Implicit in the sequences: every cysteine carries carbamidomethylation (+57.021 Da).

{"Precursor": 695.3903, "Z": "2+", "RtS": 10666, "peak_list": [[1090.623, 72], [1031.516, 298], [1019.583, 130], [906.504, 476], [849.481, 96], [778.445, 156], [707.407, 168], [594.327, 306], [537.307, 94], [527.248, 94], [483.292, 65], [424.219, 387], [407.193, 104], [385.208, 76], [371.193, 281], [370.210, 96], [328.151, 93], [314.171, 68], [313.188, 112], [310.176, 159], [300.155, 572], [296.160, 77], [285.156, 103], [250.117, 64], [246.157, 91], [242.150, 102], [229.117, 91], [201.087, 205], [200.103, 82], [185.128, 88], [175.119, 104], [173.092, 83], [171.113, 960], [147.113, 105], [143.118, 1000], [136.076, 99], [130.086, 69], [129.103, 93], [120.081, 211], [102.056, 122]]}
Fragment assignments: 147.113 y1 | 310.176 y2 | 424.219 y3 | 537.307 y4 | 594.327 y5 | 707.407 y6 | 778.445 y7 | 849.481 y8 | 906.504 y9 | 1019.583 y10 | 1090.623 y11 | 171.113 b2 | 300.155 b3 | 371.193 b4 | 129.103 y1-H2O | 130.086 y1-NH3 | 407.193 y3-NH3 | 143.118 a2 | 173.092 int EA-CO | 185.128 int AL | 200.103 int GAA | 201.087 int EA | 229.117 int VE | 242.150 int ALG | 285.156 int GIN | 296.160 int EAL-H2O | 313.188 int ALGA | 314.171 int EAL | 102.056 imm E | 136.076 imm Y
Potential peptides:
- AVEALGAALGINYK: 99%
Modified residues: none
Chemical formula: C63H104N16O19
Error: -0.2 ppm
Matched intensity: 84%
Cleavages seen: 12 of 13
Source protein: NAD(P)H quinone oxidoreductase, PIG3 family (L490_3660, A0ABR4RL30)
Location: 179-192
Species: Bordetella bronchiseptica
Neutral mass: 1388.766 Da
Stretches of unproven order: A1-V2

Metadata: The sample under study is from Bordetella bronchiseptica. Peptides were produced with trypsin as the protease. Acquired on Q Exactive.